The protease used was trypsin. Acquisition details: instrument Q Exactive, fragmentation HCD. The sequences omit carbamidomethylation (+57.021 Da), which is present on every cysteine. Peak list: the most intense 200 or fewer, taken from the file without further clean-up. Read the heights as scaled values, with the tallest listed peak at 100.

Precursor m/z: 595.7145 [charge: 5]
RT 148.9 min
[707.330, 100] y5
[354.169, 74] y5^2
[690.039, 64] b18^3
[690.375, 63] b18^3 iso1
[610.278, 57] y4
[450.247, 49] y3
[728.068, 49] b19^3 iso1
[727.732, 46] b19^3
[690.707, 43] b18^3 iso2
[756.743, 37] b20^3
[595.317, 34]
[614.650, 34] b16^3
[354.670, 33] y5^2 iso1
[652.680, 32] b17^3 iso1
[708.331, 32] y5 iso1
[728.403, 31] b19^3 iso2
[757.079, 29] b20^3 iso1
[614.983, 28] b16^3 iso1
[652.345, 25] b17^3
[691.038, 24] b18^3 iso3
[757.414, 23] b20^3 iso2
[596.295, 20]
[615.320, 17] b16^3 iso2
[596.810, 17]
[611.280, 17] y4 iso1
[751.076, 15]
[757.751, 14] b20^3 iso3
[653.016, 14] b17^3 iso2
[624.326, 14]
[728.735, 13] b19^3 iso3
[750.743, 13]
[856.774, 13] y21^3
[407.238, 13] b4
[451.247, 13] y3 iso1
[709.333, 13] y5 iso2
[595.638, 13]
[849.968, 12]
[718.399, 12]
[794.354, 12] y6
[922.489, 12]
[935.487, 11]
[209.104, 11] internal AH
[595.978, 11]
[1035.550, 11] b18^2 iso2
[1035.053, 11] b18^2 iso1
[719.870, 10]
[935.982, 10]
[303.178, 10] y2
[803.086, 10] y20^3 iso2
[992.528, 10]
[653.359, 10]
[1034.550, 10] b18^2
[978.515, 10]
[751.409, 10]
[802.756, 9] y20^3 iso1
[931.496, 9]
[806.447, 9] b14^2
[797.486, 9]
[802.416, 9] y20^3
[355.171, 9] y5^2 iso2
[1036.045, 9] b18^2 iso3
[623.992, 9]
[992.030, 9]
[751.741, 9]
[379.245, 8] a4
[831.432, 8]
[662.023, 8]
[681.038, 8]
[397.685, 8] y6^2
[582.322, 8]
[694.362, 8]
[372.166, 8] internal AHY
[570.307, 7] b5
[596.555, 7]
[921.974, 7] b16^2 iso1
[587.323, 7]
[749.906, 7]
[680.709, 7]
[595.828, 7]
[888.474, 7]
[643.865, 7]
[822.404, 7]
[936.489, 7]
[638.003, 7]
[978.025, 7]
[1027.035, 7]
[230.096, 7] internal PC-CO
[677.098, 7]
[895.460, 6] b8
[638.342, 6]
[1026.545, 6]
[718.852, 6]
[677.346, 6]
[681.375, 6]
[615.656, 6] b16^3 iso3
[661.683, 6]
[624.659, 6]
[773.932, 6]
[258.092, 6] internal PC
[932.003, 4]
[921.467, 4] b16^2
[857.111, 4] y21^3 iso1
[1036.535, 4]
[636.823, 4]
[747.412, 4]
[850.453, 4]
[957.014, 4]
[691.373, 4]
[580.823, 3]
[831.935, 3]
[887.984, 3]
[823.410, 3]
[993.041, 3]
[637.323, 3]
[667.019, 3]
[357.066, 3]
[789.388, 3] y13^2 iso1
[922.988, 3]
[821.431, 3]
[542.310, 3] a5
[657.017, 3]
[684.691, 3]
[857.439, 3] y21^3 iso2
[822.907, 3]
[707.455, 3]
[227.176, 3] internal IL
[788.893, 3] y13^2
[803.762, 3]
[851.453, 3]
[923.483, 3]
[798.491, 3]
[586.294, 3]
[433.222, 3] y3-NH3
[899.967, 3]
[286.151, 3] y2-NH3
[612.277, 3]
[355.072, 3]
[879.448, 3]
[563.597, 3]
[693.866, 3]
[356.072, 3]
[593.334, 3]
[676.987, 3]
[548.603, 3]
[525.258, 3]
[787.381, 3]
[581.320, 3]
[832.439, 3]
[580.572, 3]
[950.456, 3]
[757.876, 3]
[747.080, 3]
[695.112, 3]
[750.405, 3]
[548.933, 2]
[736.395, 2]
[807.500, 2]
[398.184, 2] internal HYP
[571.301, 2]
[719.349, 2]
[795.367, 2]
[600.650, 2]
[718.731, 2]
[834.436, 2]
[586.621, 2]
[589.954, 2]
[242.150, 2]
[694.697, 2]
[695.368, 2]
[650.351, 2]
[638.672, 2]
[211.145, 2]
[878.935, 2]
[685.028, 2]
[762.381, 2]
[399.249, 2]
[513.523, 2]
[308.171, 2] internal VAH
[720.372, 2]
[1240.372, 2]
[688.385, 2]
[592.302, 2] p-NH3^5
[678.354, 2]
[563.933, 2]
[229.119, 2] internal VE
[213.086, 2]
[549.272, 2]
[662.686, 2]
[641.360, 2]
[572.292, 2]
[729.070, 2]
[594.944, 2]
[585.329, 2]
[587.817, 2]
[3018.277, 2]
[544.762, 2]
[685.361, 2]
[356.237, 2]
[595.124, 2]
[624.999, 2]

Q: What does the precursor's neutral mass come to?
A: By the relation M = (m/z − 1.00728) × 5, M is 2973.536 Da.

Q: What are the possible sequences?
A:
* VVAHYPVEVRFTRGDDILLSPCFQR	0.99

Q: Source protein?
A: L-gulonolactone oxidase (Gulo, P58710), residues 333 to 357.

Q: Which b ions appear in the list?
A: b4, b5, b8, b14, b16, b17, b18, b19 and b20.